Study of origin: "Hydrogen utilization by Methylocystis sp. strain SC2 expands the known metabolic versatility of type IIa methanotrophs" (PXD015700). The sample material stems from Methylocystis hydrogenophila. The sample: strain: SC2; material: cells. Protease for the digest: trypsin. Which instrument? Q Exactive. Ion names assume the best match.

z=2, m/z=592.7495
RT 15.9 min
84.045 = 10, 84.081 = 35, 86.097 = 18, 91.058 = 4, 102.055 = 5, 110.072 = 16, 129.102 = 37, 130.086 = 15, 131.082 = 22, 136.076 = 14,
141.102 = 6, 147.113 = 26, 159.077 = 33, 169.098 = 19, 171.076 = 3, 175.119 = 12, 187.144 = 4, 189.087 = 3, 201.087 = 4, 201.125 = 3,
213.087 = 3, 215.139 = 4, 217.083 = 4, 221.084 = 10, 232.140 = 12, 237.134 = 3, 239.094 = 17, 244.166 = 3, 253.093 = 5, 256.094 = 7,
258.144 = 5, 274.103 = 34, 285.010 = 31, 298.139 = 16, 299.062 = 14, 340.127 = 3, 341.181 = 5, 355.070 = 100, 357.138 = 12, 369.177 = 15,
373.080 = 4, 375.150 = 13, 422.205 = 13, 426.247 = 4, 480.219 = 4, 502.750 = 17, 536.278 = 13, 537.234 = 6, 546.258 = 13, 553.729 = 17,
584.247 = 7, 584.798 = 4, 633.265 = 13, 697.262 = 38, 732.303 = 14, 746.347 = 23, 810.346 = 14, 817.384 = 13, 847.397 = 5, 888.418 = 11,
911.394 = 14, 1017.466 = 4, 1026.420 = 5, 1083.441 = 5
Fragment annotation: 147.113 (y1 +K); 422.205 (y3 +M[Oxidation]Q); 537.234 (y4 +D); 697.262 (y5 +C[Carbamidomethyl]); 810.346 (y6 +L); 911.394 (y7 +T); 1026.420 (y8 +D); 1083.441 (y9 +G); 159.077 (b2 +TG); 274.103 (b3 +D); 375.150 (b4 +T); 129.102 (y1-H2O); 130.086 (y1-NH3); 258.144 (y2-NH3); 633.265 (y5-CH4SO); 340.127 (y5-H2O++); 746.347 (y6-CH4SO); 847.397 (y7-CH4SO); 256.094 (b3-H2O); 357.138 (b4-H2O); 131.082 (a2); 84.045 (immonium Q-NH3); 84.081 (immonium K-NH3); 86.097 (immonium L/I)
Assignment: TGDTLC[Carbamidomethyl]DM[Oxidation]QK
Confidence: 0.99
PTMs: carbamidomethylation on C6 and oxidation on M8 | Calculated monoisotopic mass: 1183.4849 Da | Explained intensity: 47% | Cleavages seen: 8 of 9 | Neutral mass: 1183.484 Da | Order not fixed by the main ion series: M8-Q9